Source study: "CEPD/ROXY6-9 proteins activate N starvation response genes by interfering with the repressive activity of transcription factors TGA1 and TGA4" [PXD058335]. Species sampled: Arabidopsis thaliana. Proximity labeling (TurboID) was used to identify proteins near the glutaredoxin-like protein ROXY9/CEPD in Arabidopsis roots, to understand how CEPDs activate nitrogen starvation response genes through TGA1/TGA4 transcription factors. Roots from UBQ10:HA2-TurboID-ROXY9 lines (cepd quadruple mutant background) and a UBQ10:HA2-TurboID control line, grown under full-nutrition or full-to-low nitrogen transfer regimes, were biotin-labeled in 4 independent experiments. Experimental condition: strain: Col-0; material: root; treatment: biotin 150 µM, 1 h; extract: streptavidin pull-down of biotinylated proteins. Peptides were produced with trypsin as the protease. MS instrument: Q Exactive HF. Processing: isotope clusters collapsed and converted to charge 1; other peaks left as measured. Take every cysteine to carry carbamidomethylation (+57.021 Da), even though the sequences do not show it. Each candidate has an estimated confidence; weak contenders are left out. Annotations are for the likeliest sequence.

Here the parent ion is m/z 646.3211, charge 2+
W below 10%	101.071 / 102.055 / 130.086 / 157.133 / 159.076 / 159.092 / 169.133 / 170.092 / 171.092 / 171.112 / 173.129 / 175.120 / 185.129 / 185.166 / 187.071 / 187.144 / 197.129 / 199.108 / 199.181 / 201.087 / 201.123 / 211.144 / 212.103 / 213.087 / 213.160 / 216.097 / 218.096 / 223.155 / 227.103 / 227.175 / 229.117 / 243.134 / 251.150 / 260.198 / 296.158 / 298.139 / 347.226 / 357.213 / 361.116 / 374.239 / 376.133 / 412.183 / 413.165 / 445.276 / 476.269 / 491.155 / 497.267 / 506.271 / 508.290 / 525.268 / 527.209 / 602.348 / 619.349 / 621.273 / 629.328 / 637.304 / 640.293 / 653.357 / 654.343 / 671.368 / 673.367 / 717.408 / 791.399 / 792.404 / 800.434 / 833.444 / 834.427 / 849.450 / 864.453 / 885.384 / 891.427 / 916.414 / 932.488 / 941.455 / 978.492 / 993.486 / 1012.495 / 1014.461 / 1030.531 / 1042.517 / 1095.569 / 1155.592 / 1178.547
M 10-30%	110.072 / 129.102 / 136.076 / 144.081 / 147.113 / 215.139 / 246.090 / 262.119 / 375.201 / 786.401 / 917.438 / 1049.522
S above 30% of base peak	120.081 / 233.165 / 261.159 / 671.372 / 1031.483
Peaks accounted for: 147.113 y1; 260.198 y2; 374.239 y3; 445.276 y4; 671.372 y6; 786.401 y7; 917.438 y8; 1031.483 y9; 1178.547 y10; 261.159 b2; 375.201 b3; 621.273 b5; 129.102 y1-H2O; 130.086 y1-NH3; 357.213 y3-NH3; 653.357 y6-H2O; 654.343 y6-NH3; 1014.461 y9-NH3; 233.165 a2; 199.108 int. PE-CO; 201.087 int. EA; 213.087 int. DP; 218.096 int. NM-CO; 227.103 int. PE; 246.090 int. NM; 262.119 int. FN; 298.139 int. PEA; 361.116 int. NMD; 412.183 int. PEAN; 413.165 int. DPEA; 525.268 int. PEANI; 102.055 E immonium; 120.081 F immonium
Proposed peptides:
#1 LFNMDPEANIK, 99%
Modified residues: none
Elemental formula: C57H90N14O18S
Calculated monoisotopic mass: 1290.6278 Da
Share of listed intensity explained: 65%
Bonds covered: 9 of 10
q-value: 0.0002
From protein: Trifunctional UDP-glucose 4,6-dehydratase/UDP-4-keto-6-deoxy-D-glucose 3,5-epimerase/UDP-4-keto-L-rhamnose-reductase RHM1 (RHM1, Q9SYM5)
Residues: 268-278
Observed mass: 1290.628 Da
Stretches of unproven order: P6-E7